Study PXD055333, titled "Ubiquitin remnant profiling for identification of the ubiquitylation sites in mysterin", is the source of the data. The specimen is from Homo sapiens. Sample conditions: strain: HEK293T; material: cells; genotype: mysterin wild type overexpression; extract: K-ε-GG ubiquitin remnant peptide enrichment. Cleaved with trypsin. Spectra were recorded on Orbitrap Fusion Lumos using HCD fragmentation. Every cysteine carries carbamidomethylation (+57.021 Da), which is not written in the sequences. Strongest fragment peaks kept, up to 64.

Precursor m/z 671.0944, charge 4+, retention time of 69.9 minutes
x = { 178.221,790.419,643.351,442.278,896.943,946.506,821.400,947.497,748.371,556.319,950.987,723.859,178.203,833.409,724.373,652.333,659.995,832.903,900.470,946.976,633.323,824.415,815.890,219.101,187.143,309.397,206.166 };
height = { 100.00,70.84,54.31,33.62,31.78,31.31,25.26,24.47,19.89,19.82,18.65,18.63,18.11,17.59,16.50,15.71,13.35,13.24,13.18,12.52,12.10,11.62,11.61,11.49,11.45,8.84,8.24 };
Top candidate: RTGASFQK[GG]AQQEFAAGVFSNPAVR
Est. probability: 90%
PTMs: a diglycine remnant of ubiquitin on K8; Calculated mass: 2680.3470 Da; Mass error: +0.6 ppm; Intensity explained: 48%; Bonds covered: 9 of 23; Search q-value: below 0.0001; Protein's organism: Homo sapiens; Precursor neutral mass: 2680.348 Da; Residues the ladder does not order: R1-Q7, K8-E12, F13-A14, P21-R24
Peak annotations:
| m/z | ion |
|---|---|
| 442.278 | y4 |
| 556.319 | y5 |
| 643.351 | y6 |
| 723.859 | b12++ |
| 748.371 | b7 |
| 790.419 | y7 |
| 832.903 | b14++ |
| 833.409 | b14++ isotope |
| 896.943 | b16++ |
| 946.506 | y9 |